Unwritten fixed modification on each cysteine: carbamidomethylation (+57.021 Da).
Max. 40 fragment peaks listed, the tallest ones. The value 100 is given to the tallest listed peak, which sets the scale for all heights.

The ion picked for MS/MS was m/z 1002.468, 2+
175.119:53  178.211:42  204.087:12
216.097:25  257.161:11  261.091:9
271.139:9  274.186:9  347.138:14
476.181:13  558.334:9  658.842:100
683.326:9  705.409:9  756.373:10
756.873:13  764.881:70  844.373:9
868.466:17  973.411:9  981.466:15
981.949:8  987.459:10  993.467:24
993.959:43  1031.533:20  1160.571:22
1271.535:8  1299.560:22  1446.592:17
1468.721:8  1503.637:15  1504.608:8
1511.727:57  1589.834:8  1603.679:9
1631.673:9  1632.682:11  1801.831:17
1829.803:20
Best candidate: SGAMEPDREYYFGQVVR, very high
PTMs: none; Calculated monoisotopic mass: 2002.9207 Da; Matched intensity: 80%; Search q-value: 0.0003; Observed mass: 2002.921 Da; Peptide ends: one end was not made by the enzyme
Annotated peaks:
175.119:53(y1)  178.211:42(?)  204.087:12(?)
216.097:25(b3)  257.161:11(y2-NH3)  261.091:9(internal-ME)
271.139:9(?)  274.186:9(y2)  347.138:14(b4)
476.181:13(b5)  558.334:9(y5)  658.842:100(y10^2+)
683.326:9(?)  705.409:9(y6)  756.373:10(y12-NH3^2+)
756.873:13(y12-NH3^2+ M+1)  764.881:70(y12^2+)  844.373:9(b8)
868.466:17(y7)  973.411:9(b9)  981.466:15(?)
981.949:8(?)  987.459:10(?)  993.467:24(precursor-H2O^2+)
993.959:43(precursor-NH3^2+)  1031.533:20(y8)  1160.571:22(y9)
1271.535:8(?)  1299.560:22(?)  1446.592:17(b12)
1468.721:8(?)  1503.637:15(b13)  1504.608:8(?)
1511.727:57(y12-NH3)  1589.834:8(?)  1603.679:9(a14)
1631.673:9(b14)  1632.682:11(b14 M+1)  1801.831:17(a16)
1829.803:20(b16)

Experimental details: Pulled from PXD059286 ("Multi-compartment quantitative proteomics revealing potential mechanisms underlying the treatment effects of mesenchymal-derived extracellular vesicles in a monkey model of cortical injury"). Source organism: Macaca mulatta. Sample details: material: depleted plasma; health: cortical injury of primary motor cortex; time: 14 days after injury (before second infusion). The peptides result from digestion with trypsin. Instrument used: Orbitrap Fusion Lumos. Fragmentation used: HCD.